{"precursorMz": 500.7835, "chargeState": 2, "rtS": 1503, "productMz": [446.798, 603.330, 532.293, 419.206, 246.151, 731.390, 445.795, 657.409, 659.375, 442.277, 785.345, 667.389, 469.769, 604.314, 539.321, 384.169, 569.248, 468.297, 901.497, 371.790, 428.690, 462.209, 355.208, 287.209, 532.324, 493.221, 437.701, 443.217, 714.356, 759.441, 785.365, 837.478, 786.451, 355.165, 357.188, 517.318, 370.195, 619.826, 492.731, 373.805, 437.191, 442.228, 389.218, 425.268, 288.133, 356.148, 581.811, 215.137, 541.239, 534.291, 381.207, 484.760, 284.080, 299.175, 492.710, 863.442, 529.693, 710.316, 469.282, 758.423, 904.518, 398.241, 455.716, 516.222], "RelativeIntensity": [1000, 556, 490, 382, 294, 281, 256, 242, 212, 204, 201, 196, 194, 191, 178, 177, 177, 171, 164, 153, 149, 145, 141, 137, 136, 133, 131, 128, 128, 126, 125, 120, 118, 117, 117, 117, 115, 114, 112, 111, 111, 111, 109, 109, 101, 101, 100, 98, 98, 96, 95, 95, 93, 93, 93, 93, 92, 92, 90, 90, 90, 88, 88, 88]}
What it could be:
* VGLQAIPM[+15.9949]R: secure
PTMs: oxidation on M8; Formula: C43H77N13O12S; Theoretical neutral mass: 999.5535 Da; Matched intensity: 26%; Bond coverage: 5 of 8; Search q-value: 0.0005
Interpreted peaks:
299.175 → GLQ internal
355.208 → y3-CH4SO
398.241 → b4
419.206 → y3
468.297 → y4-CH4SO
469.282 → b5
532.293 → y4
603.330 → y5
667.389 → y6-CH4SO
714.356 → y6-NH3
731.390 → y6
901.497 → y8

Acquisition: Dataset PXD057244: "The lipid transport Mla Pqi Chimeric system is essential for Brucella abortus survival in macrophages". Sampled organism(s): Brucella abortus. Sample details: material: cell lysate; extract: Strep-tag affinity pull-down of MpcA (MagStrep XT beads). Proteins were proteolysed with trypsin. Instrument used: timsTOF Pro.